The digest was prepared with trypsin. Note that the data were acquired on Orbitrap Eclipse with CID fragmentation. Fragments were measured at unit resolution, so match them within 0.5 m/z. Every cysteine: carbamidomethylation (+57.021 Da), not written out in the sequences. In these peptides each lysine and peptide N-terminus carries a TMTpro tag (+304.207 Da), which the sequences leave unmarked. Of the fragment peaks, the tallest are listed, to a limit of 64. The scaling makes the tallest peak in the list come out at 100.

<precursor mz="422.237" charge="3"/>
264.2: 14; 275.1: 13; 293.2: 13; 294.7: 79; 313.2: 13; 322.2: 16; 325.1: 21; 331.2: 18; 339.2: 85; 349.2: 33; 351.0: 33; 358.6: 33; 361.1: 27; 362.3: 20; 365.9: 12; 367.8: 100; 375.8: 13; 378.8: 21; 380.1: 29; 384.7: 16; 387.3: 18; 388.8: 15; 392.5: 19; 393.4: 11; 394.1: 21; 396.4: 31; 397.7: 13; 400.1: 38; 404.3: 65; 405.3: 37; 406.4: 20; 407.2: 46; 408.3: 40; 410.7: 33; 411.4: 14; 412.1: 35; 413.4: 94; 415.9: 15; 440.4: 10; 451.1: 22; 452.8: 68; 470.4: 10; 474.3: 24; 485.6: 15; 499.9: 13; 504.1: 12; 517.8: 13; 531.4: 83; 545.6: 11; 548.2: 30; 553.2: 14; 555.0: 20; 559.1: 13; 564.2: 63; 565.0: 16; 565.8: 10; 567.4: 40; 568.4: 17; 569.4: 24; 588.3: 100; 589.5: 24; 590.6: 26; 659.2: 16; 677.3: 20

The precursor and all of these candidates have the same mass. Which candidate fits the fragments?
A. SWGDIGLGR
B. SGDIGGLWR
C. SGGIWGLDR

It is B, SGDIGGLWR. Per candidate, the matched b and y ions number 1 for A, 10 for B and 3 for C.

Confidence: 0.99
Fragment matches:
361.1: y2
474.3: y3
531.4: y4
588.3: y5
294.7: y5^2
351.0: y6^2
564.2: b3
677.3: b4
339.2: b4^2
367.8: b5^2
396.4: b6^2
452.8: b7^2